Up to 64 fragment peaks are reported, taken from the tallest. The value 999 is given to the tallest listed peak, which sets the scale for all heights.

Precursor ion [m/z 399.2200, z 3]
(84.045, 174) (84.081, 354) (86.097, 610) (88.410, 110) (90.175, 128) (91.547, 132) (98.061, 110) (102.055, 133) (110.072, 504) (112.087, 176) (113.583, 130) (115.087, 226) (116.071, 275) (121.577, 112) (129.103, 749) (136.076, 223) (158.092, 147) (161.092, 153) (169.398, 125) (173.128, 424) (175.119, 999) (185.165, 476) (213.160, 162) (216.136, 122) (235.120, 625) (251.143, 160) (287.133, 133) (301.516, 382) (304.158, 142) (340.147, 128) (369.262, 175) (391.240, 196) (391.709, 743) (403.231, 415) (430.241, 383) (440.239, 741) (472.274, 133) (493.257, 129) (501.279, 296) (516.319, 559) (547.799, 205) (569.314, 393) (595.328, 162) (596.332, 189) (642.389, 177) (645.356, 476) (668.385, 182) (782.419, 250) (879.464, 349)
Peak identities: 175.12: y1, 391.71: y6++, 440.24: y7++, 235.12: internal-PH, 86.10: Imm-L/I, 516.32: y4, 110.07: Imm-H, 185.17: internal-IV-CO, 645.36: y5, 403.23: y3, 84.08: Imm-K-NH3, 879.46: y7, 782.42: y6, 547.80: y9++, 112.09: Imm-R-NH3, 84.05: Imm-E-H2O, 213.16: internal-IV, 161.09: a2, 158.09: y1-NH3, 304.16: y2, 287.13: y2-NH3, 102.06: Imm-E, 216.14: internal-SK
Top candidate: TSKPHEIVER
Assignment confidence: 0.99
Monoisotopic mass: 1194.6357 Da
Mass error: +2.1 ppm
Share of listed intensity explained: 60%
Cleavages seen: 8 of 9
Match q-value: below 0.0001
From protein: Metallopeptidase TldD-related protein (OGH68_07900, A0ABY6I3R9)
Organism: Streptomyces peucetius

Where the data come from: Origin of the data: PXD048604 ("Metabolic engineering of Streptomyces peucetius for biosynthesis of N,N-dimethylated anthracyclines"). Sample source (organism): Streptomyces peucetius subsp. caesius. The proteins underwent trypsin digestion. Spectra were acquired by HCD fragmentation; the instrument was Q Exactive HF.